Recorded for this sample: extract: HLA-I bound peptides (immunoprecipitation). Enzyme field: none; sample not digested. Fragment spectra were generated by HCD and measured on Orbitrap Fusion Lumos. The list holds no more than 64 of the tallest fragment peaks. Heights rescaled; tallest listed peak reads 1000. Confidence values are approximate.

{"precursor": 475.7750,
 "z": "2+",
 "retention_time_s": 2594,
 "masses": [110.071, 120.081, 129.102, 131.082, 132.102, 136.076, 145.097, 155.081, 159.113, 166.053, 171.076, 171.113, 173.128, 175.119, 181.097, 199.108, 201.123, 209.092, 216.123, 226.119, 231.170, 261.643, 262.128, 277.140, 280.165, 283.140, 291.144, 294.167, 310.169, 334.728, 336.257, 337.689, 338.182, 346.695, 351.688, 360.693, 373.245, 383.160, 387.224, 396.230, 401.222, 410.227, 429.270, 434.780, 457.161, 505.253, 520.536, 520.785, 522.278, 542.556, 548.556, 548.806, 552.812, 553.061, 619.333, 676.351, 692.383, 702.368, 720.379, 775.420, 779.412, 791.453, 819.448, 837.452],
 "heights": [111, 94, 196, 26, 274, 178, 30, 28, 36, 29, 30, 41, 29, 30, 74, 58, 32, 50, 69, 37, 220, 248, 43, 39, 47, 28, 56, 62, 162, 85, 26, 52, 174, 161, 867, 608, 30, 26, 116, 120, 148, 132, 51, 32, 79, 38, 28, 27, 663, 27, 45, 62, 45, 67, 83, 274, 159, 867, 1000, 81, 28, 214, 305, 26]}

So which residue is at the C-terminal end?
The residue is leucine or isoleucine (L/I).

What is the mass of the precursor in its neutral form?
Result 949.535 Da; calc: (m/z − 1.00728) × 2.

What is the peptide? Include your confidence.
HRIDPTVL (98%)

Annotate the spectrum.
ion	m/z
b6+	720.379
b6-H2O++	351.688
b6-H2O+	702.368
b4+	522.278
b6++	360.693
b7+	819.448
y1+	132.102
b4++	261.643
y2+	231.170
a7+	791.453
b5++	310.169
a6+	692.383
b7-H2O++	401.222
b7++	410.227
H immonium	110.071
b5+	619.333
internal-PT-H2O	181.097
b2+	294.167
internal-PT	199.108
y4+	429.270
internal-PT-CO	171.113
b2-NH3+	277.140
b4-NH3+	505.253
internal-TV	201.123
internal-TV-CO	173.128